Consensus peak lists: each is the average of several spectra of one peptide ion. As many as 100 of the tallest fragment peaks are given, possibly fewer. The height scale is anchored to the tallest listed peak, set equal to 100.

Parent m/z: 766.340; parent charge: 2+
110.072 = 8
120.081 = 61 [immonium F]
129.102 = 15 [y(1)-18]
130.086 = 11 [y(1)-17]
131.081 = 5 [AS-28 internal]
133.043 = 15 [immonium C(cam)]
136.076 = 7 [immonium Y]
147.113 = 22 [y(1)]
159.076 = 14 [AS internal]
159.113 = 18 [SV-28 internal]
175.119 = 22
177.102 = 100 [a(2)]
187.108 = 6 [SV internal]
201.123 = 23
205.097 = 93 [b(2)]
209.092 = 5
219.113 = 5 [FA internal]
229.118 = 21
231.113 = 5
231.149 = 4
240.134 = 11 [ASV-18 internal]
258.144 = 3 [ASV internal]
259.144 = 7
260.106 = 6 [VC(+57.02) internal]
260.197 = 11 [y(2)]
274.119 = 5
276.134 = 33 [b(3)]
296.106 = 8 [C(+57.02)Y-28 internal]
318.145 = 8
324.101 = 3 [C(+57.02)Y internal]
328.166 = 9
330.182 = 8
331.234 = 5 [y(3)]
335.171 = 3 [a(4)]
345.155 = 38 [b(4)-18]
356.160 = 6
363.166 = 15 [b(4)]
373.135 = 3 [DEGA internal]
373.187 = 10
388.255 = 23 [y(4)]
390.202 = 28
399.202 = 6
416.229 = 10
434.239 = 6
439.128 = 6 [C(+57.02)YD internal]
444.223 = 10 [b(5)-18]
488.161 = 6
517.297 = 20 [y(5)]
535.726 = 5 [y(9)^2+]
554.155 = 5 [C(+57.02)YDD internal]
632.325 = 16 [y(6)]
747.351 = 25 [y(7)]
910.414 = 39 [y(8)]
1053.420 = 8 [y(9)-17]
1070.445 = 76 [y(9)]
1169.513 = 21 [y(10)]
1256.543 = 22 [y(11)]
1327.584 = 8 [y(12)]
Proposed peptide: GFASVC(+57.02)YDDEGAIK
Conf.: near certain
Elemental formula: C66H98N16O24S | Monoisotopic mass: 1530.6661 Da | Intensity explained: 80% | Protein match: HTH-type transcriptional regulator TreR (treR, P36673) | Location: 151-164

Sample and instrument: Sample: Escherichia coli. For these spectra the fragmentation method was HCD.